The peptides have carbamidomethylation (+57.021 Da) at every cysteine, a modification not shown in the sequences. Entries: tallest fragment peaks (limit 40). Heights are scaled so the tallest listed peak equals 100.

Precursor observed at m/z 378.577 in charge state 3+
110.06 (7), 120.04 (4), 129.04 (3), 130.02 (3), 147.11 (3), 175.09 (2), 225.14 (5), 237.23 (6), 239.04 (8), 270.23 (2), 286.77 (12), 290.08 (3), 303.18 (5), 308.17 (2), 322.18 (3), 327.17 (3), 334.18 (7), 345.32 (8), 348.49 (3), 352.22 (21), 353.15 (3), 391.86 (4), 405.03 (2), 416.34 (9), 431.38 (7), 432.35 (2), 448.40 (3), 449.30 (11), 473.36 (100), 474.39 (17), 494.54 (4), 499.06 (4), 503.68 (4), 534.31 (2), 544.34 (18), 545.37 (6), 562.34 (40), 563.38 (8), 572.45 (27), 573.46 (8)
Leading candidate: HTLPLVGLRK [0.99]
Modified residues: none
Theoretical neutral mass: 1132.7081 Da
Bonds covered: 8 of 9
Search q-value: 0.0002
From protein: Protein disulfide-isomerase A4 (JEQ12_015860, A0A6P7E144)
Residues: 392-401
Residues the ladder does not order: H1-T2
Matched peaks: 147.11 is y1 | 286.77 is y5++ | 303.18 is y2 | 352.22 is b3 | 353.15 is b3 isotope | 391.86 is y7++ | 416.34 is y3 | 448.40 is y8++ | 449.30 is b4 | 473.36 is y4 | 474.39 is y4 isotope | 544.34 is b5-H2O | 545.37 is b5-H2O isotope | 562.34 is b5 | 563.38 is b5 isotope | 572.45 is y5 | 573.46 is y5 isotope

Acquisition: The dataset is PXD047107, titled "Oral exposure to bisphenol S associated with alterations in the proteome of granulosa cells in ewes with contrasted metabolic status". The sample analysed here came from Ovis aries. The enzyme used for digestion was trypsin. For these measurements the instrument was LTQ Orbitrap Velos. The fragment scans are low resolution (about ±0.5 m/z).